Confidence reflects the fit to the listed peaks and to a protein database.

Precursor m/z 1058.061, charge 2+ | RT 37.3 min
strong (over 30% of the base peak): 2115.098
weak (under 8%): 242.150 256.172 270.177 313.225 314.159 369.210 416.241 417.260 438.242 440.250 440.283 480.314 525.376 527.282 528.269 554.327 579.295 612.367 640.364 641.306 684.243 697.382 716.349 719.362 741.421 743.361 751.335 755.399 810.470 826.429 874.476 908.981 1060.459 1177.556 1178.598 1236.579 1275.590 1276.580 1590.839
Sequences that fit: {"LADAGVIVAAGHTNALYATMR": "good"}
Modified residues: none | Molecular formula: C92H151N27O28S | Calculated mass: 2114.0943 Da | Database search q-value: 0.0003 | Species: Caulobacter vibrioides | Measured neutral mass: 2114.107 Da | Stretches of unproven order: L1-V6, V8-A9, A10-L16, Y17-R21
What each peak is: 641.31 is y5; 527.28 is b6; 640.36 is b7; 810.47 is b9; 612.37 is a7; 2115.10 is precursor

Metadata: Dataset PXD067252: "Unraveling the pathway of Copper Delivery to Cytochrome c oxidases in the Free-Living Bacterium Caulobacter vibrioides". The sample under study is from Caulobacter vibrioides NA1000. Experimental condition: strain: NA1000; material: whole cells. Protein cleavage by trypsin. The instrument used was timsTOF Pro.